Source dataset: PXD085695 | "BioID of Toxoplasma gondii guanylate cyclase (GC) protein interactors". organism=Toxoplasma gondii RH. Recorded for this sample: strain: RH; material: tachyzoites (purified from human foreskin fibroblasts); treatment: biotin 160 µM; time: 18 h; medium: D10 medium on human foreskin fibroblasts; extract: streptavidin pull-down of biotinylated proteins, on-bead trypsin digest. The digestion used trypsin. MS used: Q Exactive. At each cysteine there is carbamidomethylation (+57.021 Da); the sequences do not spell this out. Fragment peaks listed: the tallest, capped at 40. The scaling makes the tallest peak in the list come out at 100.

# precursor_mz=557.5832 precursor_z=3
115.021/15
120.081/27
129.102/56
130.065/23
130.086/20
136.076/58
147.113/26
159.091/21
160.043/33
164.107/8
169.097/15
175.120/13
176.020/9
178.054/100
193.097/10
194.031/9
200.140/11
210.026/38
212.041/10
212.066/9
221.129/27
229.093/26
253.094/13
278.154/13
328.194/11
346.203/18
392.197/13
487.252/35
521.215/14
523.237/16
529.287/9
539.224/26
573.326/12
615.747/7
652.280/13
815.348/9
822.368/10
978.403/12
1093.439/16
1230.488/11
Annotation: y1-H2O+ = 129.102, y1-NH3+ = 130.086, imm. Y = 136.076, y1+ = 147.113, y2+ = 278.154, y3+ = 392.197, y4+ = 523.237, y9++ = 615.747, y5+ = 652.280, y6+ = 815.348, y7+ = 978.403, y8+ = 1093.439, y9+ = 1230.488
First choice: VNNIHDYYEMNMK
Posterior probability: 99%
Also possible: none
Precursor mass error: +2.9 ppm; Intensity explained: 33%; From protein: Translation initiation factor eIF2B subunit gamma (BN1205_038040, A0A125YNU4); Residues: 387-399; Protein's organism: Toxoplasma gondii; Neutral mass: 1669.728 Da; Order not shown by the fragments: V1-I4